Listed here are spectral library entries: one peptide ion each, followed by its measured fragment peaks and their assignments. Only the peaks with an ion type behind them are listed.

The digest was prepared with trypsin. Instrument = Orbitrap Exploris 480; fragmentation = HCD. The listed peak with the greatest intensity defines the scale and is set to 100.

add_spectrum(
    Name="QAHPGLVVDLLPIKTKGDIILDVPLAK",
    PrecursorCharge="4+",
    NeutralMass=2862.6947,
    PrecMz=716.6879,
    moz=[110.07,129.10,183.15,201.13,211.15,215.10,218.15,337.17,428.29,450.24,459.25,506.79,515.79,527.36,574.36,604.32,612.06,642.38,686.37,703.39,712.43,712.68,755.47,755.96,861.04,868.56,900.47,917.48,1012.55,1013.54,1030.58,1143.66,1153.68],
    intensity=[14,32,14,9,11,9,9,15,51,20,38,11,13,27,33,14,10,39,16,31,14,15,56,21,100,22,22,46,9,21,39,15,9],
    ann=["immonium H","y1-H2O","int. LP-CO","y2-NH3","int. LP","int. VD","y2","b3","y4","b9-H2O++","b9++","b10-H2O++","b10++","y5","y16+++","b6","y17+++","y6","b7-NH3","b7","precursor-NH3++++","precursor-NH3++++ isotope","y7","y14++","y16++","y8","b9-NH3","b9","b10-H2O","b10-NH3","b10","b11","y11"]
)
Confidence: confident, 99%

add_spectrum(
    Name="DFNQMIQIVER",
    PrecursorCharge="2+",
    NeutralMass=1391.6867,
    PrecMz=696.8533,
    moz=[101.07,120.08,175.12,234.13,235.11,243.11,262.12,263.11,304.16,377.15,403.23,505.21,516.32,619.22,627.35,636.24,644.38,757.46,888.50,999.55,1016.56,1113.57,1130.62],
    intensity=[12,47,41,65,73,32,63,25,27,16,30,19,34,8,8,11,81,100,73,8,33,8,20],
    ann=["immonium Q","immonium F","y1","int. FN-CO","a2","int. NQ","int. FN","b2","y2","b3","y3","b4","y4","b5-NH3","y5-NH3","b5","y5","y6","y7","y8-NH3","y8","y9-NH3","y9"]
)
Confidence: confident, 99%

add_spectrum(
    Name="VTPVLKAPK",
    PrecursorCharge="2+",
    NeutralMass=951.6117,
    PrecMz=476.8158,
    moz=[129.10,130.09,147.11,173.13,201.12,376.76,427.28,443.30,509.35,556.38,655.45,752.51],
    intensity=[77,17,37,33,22,100,7,7,15,23,14,57],
    ann=["y1-H2O","y1-NH3","y1","a2","b2","y7++","y8++","y4","int. PVLKA","y5","y6","y7"]
)
Confidence: confident, 99%

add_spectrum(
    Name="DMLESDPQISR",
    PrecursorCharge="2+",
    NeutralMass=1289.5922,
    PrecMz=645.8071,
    moz=[175.12,215.14,217.14,219.08,226.12,229.07,243.14,245.13,247.08,262.15,300.68,330.17,342.15,360.16,375.24,445.20,489.21,513.77,583.33,600.35,715.38,802.41,913.44,931.45,1026.53,1044.54],
    intensity=[2,9,2,45,2,2,12,1,52,7,3,2,2,12,3,2,3,3,2,100,11,46,6,54,1,24],
    ann=["y1","int. LE-CO","int. ML-CO","a2","int. PQ","b2-H2O","int. LE","int. ML","b2","y2","y5++","int. LES","b3-H2O","b3","y3","int. LESD","b4","y9-H2O++","y5-NH3","y5","y6","y7","y8-H2O","y8","y9-H2O","y9"]
)
Confidence: confident, 99%

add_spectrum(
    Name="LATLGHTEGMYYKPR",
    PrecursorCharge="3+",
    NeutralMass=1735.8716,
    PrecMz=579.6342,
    moz=[104.05,110.07,136.08,157.13,175.12,185.13,195.09,268.17,272.17,286.18,363.70,400.27,409.22,457.74,484.58,518.26,563.33,572.78,573.63,632.31,641.31,660.81,669.82,717.36,767.88,776.89,803.40,812.40,857.44,880.46,914.46,1011.50,1043.51,1144.56],
    intensity=[12,19,45,68,13,56,30,14,35,16,14,27,15,10,9,26,56,11,22,22,45,28,72,11,30,100,28,74,9,10,40,10,33,56],
    ann=["immonium M","immonium H","immonium Y","a2","y1","b2","int. GH","b3-H2O","y2","b3","y5++","y3","int. TLGH","y7++","y12+++","y13+++","y4","y9++","precursor-H2O+++","y10-H2O++","y10++","y11-H2O++","y11++","y12-H2O++","y13-H2O++","y13++","y14-H2O++","y14++","y6","b9","y7","b10","y8","y9"]
)
Confidence: confident, 99%